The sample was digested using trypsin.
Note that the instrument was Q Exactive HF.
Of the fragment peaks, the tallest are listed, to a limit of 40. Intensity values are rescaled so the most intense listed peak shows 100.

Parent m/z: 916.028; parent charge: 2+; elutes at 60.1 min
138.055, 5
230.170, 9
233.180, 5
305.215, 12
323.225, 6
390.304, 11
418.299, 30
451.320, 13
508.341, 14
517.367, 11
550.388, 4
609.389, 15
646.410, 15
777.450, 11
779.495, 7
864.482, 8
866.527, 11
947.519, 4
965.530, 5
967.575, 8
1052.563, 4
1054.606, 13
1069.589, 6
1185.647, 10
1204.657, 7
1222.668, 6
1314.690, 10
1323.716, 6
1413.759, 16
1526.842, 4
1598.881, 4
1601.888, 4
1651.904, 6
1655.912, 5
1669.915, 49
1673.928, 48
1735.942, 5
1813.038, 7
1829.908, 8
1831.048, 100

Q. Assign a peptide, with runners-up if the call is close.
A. [+304.2071]-IVEMSTSK[+42.0106]TGK[+304.2071]
Probability: 0.90
Close rivals: none close

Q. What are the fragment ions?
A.
451.32 y1 +K[+304.2071]
508.34 y2 +G
609.39 y3 +T
779.50 y4 +K[+42.0106]
866.53 y5 +S
967.58 y6 +T
1054.61 y7 +S
1185.65 y8 +M
1314.69 y9 +E
1413.76 y10 +V
418.30 b1 +[+304.2071]-I
517.37 b2 +V
646.41 b3 +E
777.45 b4 +M
864.48 b5 +S
965.53 b6 +T
1052.56 b7 +S
1222.67 b8 +K[+42.0106]
1323.72 b9 +T
947.52 b6-H2O
1204.66 b8-H2O
390.30 a1
1831.05 parent
305.22 intact tag

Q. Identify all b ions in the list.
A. b1, b2, b3, b4, b5, b6, b7, b8 and b9.

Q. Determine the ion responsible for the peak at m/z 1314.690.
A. Ion y9 is the peak at m/z 1314.690: the last 9 residues (EMSTSKTGK), charge 1+.

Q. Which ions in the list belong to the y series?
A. y1, y2, y3, y4, y5, y6, y7, y8, y9 and y10.